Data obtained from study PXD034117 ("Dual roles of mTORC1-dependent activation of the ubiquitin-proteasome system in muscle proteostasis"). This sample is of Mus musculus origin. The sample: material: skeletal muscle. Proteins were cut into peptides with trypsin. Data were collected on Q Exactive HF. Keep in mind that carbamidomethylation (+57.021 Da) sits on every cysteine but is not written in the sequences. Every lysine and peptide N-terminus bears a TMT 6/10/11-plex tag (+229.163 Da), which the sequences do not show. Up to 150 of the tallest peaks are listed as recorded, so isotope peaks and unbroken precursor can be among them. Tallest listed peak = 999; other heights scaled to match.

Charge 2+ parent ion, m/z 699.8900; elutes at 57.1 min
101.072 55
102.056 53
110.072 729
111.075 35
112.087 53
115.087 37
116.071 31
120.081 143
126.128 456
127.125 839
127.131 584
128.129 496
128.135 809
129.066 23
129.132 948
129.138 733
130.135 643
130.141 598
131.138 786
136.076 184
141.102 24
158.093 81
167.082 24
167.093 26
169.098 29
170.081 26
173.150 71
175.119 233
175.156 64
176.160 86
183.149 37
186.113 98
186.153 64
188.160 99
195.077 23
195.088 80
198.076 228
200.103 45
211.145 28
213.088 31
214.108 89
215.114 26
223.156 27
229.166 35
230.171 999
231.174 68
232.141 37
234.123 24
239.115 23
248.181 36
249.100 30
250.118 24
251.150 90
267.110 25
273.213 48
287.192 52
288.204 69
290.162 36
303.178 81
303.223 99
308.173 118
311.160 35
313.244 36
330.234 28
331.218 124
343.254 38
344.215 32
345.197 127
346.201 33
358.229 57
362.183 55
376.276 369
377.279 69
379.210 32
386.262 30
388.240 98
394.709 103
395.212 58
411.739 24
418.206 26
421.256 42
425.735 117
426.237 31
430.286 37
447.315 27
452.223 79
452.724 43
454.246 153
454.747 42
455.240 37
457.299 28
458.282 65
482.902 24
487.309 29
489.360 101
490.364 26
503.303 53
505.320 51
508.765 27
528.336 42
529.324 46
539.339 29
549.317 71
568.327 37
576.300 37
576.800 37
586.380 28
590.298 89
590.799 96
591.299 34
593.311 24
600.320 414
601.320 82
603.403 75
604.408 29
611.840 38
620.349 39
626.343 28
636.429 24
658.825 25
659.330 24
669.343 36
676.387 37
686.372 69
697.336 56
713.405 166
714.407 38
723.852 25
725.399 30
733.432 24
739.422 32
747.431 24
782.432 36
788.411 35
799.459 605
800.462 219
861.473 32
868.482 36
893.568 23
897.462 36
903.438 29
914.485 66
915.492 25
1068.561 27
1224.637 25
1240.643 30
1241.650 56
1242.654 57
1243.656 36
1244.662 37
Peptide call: TGPN[+0.9840]LHGLFGR (confidence 0.99)
Molecular formula: C60[13C]4H100N17[15N]O17
Monoisotopic mass: 1397.7618 Da
Precursor mass error: +2.6 ppm
Explained intensity: 70%
Cleavages seen: 10 of 10
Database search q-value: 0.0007
Neutral mass: 1397.765 Da
Order taken from the database: none
Peak assignments: 175.119 (y1); 232.141 (y2); 379.210 (y3); 549.317 (y5); 686.372 (y6); 799.459 (y7); 914.485 (y8); 1068.561 (y10); 331.218 (b1); 388.240 (b2); 600.320 (b4); 713.405 (b5); 425.735 (b6²⁺); 454.246 (b7²⁺); 158.093 (y1-NH3); 215.114 (y2-NH3); 362.183 (y3-NH3); 669.343 (y6-NH3); 782.432 (y7-NH3); 897.462 (y8-NH3); 303.223 (a1); 457.299 (a3); 308.173 (int. LHG); 421.256 (int. LHGL); 455.240 (int. HGLF); 110.072 (immonium H); 112.087 (immonium R-NH3); 120.081 (immonium F); 230.171 (intact tag); 126.128 (tag reporter); 127.125 (tag reporter); 127.131 (tag reporter); 128.129 (tag reporter); 128.135 (tag reporter); 129.132 (tag reporter); 129.138 (tag reporter); 130.135 (tag reporter); 130.141 (tag reporter); 131.138 (tag reporter); 111.075 (immonium H M+1); 231.174 (intact tag M+1); 426.237 (b6²⁺ M+1); 454.747 (b7²⁺ M+1); 601.320 (b4 M+1); 714.407 (b5 M+1); 800.462 (y7 M+1); 915.492 (y8 M+1)